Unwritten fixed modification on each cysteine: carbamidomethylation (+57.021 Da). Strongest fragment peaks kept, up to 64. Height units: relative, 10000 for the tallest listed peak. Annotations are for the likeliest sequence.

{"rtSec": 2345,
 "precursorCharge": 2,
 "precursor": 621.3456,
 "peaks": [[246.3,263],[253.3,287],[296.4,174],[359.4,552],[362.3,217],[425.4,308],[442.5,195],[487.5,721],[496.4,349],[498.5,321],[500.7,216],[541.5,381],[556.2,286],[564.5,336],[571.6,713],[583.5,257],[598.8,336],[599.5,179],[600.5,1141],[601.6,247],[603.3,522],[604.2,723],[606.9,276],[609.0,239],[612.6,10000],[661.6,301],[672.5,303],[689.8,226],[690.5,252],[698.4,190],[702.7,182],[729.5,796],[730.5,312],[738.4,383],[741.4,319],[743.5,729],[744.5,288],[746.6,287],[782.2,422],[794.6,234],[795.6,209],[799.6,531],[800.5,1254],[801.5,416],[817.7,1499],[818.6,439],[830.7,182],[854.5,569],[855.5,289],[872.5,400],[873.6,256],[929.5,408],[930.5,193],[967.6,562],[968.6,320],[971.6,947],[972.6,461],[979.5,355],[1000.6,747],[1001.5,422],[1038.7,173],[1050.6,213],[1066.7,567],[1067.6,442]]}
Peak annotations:
y2 246.3
y3 359.4
y4 487.5
y5 600.5
y6 729.5
y7 800.5
y8 929.5
y9 1000.6
y5-NH3 583.5
b5-NH3 496.4
b7-NH3 738.4
b9-NH3 979.5
b10-NH3 1050.6
p-H2O²⁺ 612.6
y5 M+1 601.6
y6 M+1 730.5
y7 M+1 801.5
y8 M+1 930.5
y9 M+1 1001.5
First choice: QLAEAELQLAR (prob. 0.99)
Modifications: none; Formula: C53H92N16O18; Theoretical neutral mass: 1240.6776 Da; Matched intensity: 52%; Cleavages seen: 8 of 10; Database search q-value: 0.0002; Neutral mass: 1240.677 Da; Residues the ladder does not order: Q1-L2, A10-R11

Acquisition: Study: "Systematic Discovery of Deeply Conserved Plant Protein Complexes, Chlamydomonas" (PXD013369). In terms of species, the sample is from Chlamydomonas reinhardtii. Conditions of this sample: run type: fraction series; material: whole cells; fraction: 50. The digesting enzyme was trypsin. Dissociation method: CID. MS2 resolution: low (0.5 m/z tolerance).